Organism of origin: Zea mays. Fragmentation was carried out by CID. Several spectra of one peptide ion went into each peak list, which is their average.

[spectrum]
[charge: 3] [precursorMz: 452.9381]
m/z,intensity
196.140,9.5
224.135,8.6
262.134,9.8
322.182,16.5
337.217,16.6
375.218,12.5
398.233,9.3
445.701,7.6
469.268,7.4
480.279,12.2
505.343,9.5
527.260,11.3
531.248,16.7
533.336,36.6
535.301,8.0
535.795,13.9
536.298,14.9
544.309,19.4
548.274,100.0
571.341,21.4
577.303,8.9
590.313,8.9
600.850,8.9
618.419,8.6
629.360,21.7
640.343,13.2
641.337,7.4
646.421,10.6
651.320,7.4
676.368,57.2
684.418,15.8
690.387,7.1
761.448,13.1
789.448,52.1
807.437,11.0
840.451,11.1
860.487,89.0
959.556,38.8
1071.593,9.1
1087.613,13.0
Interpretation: VGIQVAIKPEFR (99%)
Modifications: none
Theoretical neutral mass: 1355.7925 Da
Share of listed intensity explained: 63%
Order taken from the database: P9-E10, F11-R12
Assignments: 322.182: y2, 398.233: b4, 480.279: y8++, 531.248: y4-NH3, 535.301: y9-H2O++, 535.795: y9-NH3++, 536.298: y9-NH3++ 13C, 544.309: y9++, 548.274: y4, 600.850: y10++, 629.360: y11++, 676.368: y5, 789.448: y6, 860.487: y7, 959.556: y8, 1087.613: y9